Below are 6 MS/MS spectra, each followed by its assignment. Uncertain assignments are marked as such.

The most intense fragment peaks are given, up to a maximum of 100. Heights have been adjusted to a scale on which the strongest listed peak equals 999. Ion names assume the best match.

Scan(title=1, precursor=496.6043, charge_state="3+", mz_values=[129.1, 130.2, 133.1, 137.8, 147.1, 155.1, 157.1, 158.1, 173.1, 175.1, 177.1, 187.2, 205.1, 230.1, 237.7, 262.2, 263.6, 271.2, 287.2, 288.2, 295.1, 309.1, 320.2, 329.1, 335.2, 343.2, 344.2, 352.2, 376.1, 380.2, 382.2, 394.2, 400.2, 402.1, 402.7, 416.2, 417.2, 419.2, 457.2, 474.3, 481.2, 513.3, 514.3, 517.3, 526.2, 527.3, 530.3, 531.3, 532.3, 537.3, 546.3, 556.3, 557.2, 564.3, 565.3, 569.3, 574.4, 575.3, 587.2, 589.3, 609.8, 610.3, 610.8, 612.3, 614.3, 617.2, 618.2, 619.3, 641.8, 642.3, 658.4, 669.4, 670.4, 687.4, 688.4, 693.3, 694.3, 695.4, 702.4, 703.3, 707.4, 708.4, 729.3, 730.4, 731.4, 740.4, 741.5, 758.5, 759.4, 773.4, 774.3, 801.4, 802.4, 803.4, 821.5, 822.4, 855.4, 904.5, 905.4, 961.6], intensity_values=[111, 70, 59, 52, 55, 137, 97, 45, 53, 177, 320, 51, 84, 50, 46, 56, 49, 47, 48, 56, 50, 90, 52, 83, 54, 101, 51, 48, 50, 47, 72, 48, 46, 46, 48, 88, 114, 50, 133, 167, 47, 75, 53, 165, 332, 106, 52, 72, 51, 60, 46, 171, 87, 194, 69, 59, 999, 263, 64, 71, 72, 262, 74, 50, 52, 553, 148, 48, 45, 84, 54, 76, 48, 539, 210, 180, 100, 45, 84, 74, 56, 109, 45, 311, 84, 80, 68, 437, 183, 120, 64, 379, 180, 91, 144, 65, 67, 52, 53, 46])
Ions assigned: no assignments
Matches: no peptide assigned

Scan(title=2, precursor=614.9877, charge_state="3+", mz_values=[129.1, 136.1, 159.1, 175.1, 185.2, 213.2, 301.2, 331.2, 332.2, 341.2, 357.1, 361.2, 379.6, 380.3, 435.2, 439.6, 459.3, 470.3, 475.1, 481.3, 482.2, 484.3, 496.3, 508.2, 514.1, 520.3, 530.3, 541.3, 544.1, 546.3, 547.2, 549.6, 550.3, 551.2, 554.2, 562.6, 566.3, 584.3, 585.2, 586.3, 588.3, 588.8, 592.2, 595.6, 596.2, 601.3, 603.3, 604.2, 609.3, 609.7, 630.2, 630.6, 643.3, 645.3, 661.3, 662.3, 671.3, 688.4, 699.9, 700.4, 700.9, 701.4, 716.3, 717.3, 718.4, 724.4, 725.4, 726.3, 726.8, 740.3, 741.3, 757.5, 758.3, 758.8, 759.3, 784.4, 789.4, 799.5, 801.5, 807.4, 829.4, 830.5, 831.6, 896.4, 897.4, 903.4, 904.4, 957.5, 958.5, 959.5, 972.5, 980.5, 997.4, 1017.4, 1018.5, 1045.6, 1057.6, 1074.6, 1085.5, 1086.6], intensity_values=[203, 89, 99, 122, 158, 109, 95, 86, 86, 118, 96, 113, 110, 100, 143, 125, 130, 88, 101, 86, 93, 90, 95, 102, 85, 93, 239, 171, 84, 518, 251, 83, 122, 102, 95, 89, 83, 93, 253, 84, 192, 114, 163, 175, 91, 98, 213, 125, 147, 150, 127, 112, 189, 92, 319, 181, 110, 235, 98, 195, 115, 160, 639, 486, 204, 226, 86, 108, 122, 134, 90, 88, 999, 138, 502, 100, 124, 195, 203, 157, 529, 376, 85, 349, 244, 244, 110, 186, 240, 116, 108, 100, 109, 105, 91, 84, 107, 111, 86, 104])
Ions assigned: y1 175.1, y6 643.3, y7 758.3, y9 958.5, b4 546.3, b8 972.5, b9 1085.5, y4-H2O 481.3, b6-H2O 700.4, a1 129.1, immonium Y 136.1, b4 isotope 547.2, y9 isotope 959.5
Matches:
1. RLIYATS(ph)SLDSGVPKR (0.70)
2. RLIYATSS(ph)LDSGVPKR (0.05)
3. something unlisted (0.25)

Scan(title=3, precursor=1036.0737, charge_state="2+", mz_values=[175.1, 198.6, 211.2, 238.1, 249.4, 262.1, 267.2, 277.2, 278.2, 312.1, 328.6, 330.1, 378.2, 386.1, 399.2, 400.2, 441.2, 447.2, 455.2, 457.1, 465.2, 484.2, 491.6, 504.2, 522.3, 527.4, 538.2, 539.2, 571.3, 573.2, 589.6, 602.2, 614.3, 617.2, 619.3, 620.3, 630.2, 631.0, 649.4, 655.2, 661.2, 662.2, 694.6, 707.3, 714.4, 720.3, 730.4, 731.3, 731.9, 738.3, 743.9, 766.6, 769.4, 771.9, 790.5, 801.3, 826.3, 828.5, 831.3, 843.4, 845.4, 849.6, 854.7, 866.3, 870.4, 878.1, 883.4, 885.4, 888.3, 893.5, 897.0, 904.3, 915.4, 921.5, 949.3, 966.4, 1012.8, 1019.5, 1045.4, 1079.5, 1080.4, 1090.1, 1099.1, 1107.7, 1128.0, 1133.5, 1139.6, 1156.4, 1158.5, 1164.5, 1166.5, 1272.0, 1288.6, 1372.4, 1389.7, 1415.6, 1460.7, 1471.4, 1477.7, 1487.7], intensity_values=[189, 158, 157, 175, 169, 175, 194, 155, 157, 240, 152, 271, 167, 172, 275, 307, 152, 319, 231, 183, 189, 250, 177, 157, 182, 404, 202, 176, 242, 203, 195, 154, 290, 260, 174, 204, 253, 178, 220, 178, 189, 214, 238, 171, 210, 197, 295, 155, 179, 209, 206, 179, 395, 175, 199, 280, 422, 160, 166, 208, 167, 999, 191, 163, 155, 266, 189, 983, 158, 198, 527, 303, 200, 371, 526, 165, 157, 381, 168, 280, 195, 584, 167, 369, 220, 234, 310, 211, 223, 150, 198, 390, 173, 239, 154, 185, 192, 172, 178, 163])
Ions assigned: no assignments
Matches: no confident match

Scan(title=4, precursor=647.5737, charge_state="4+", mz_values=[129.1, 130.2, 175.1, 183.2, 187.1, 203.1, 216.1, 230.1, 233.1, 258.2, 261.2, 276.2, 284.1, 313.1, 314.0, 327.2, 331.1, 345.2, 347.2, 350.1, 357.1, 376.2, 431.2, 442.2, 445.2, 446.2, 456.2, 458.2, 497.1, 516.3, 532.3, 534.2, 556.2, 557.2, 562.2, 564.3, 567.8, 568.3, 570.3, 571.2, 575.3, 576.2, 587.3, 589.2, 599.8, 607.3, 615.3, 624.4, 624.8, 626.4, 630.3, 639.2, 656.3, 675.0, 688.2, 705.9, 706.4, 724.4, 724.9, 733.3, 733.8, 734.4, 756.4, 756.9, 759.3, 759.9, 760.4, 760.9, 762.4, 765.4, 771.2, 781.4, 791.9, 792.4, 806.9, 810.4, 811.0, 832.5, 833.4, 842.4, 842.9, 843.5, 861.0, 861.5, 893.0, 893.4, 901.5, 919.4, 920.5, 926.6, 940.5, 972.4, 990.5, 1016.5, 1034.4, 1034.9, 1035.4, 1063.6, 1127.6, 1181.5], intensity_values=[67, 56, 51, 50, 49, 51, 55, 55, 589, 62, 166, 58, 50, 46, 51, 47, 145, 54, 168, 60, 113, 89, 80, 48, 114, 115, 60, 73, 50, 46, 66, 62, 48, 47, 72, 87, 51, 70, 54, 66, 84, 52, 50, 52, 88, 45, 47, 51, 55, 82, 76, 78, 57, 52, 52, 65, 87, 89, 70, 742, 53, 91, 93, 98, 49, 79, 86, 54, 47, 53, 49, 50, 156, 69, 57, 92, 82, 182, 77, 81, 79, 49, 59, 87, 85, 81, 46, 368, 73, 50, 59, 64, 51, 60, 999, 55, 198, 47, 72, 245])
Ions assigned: no assignments
Matches: no peptide assigned

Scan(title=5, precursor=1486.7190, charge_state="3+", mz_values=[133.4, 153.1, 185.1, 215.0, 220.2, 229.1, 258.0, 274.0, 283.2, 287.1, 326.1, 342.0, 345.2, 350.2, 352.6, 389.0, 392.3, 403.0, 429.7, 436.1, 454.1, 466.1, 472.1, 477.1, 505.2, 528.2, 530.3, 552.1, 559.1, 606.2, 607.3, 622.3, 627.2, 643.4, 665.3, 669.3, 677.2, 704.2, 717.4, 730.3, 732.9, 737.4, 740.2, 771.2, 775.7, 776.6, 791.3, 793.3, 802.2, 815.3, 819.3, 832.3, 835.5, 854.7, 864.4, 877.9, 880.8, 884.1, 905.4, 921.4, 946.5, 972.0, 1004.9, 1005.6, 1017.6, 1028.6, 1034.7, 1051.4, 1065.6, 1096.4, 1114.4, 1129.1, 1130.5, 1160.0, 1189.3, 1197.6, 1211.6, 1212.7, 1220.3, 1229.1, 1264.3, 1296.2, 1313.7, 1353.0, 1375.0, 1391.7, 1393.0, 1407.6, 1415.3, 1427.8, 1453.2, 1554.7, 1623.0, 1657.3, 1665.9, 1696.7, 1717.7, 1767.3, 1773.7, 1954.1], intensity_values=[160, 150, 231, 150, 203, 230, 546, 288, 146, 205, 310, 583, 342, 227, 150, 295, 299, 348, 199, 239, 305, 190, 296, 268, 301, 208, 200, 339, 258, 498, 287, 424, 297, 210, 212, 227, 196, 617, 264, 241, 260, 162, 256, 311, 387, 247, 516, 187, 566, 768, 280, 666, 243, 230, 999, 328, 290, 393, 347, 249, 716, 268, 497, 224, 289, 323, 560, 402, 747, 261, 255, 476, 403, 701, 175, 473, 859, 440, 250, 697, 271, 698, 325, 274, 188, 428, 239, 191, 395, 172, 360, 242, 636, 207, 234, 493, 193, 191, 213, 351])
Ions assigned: no assignments
Matches: none found

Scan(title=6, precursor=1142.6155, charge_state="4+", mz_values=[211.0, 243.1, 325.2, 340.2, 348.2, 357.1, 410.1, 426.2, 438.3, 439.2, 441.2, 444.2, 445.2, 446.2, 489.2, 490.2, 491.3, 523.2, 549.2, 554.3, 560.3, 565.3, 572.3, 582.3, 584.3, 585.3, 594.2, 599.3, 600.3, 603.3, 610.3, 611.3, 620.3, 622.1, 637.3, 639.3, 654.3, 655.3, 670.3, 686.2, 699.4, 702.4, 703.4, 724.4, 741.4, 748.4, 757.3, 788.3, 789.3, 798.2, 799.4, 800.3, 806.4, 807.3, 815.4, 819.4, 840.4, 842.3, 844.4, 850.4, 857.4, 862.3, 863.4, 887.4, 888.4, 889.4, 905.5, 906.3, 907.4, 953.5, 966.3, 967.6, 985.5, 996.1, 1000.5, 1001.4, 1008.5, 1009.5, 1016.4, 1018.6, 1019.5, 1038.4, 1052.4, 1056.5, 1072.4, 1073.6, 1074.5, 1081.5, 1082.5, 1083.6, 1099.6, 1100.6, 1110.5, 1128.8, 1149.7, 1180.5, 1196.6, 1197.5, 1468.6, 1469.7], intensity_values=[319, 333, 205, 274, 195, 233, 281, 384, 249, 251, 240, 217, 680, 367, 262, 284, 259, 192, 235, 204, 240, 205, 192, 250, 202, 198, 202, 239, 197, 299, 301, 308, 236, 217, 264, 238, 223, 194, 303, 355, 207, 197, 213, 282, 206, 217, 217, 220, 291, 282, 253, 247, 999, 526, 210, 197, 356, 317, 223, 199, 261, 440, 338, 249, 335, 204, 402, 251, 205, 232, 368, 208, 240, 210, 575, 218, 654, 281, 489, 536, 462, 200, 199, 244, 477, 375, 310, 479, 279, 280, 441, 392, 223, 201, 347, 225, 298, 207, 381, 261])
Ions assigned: no assignments
Matches: not identified

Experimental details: Material from Trichodesmium erythraeum IMS101 was analysed. Conditions of this sample: strain: IMS101. Digestion protease: trypsin. MS used: Orbitrap Fusion. Fragment m/z values are accurate only to about 0.5.